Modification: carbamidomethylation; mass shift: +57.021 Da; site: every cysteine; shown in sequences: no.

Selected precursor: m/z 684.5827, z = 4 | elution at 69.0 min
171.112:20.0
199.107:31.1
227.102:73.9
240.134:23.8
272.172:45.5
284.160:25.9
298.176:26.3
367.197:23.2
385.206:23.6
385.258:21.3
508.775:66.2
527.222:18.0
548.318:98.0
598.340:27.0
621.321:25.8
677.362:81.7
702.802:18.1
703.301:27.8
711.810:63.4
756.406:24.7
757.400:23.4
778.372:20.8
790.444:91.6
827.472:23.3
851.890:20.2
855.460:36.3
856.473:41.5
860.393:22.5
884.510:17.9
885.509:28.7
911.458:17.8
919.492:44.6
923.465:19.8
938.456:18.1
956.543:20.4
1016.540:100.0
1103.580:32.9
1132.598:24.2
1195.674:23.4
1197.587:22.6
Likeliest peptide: QSHSSPEGKEEPEPLSPELEYIPR (very likely)
Chemical formula: C119H183N31O43
Monoisotopic mass: 2734.3086 Da
Error: -2.5 ppm
Intensity explained: 64%
Cleavages seen: 10 of 23
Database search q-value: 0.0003
Observed mass: 2734.302 Da
Cleavage: one end was not made by the enzyme
Identified fragments:
171.112:20.0 unassigned
199.107:31.1 internal-PE-CO
227.102:73.9 internal-PE
240.134:23.8 unassigned
272.172:45.5 y_2
284.160:25.9 unassigned
298.176:26.3 internal-PLS
367.197:23.2 unassigned
385.206:23.6 unassigned
385.258:21.3 y_3
508.775:66.2 y_8 2+
527.222:18.0 b_5
548.318:98.0 y_4
598.340:27.0 unassigned
621.321:25.8 internal-PEPLSP
677.362:81.7 y_5
702.802:18.1 b_13-H2O 2+
703.301:27.8 b_13-NH3 2+
711.810:63.4 b_13 2+
756.406:24.7 unassigned
757.400:23.4 unassigned
778.372:20.8 unassigned
790.444:91.6 y_6
827.472:23.3 unassigned
851.890:20.2 b_16-NH3 2+
855.460:36.3 unassigned
856.473:41.5 unassigned
860.393:22.5 b_16 2+
884.510:17.9 unassigned
885.509:28.7 unassigned
911.458:17.8 unassigned
919.492:44.6 y_7
923.465:19.8 unassigned
938.456:18.1 unassigned
956.543:20.4 unassigned
1016.540:100.0 y_8
1103.580:32.9 y_9
1132.598:24.2 unassigned
1195.674:23.4 unassigned
1197.587:22.6 unassigned

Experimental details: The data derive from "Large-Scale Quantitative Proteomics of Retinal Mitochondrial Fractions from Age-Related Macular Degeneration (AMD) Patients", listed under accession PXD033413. Source species: Homo sapiens. Sample conditions: material: retinal pigment epithelium, organelle-enriched fraction; clinical group: early AMD (Minnesota Grading System stage 2). Enzyme: trypsin. Data acquired on Orbitrap Fusion Lumos.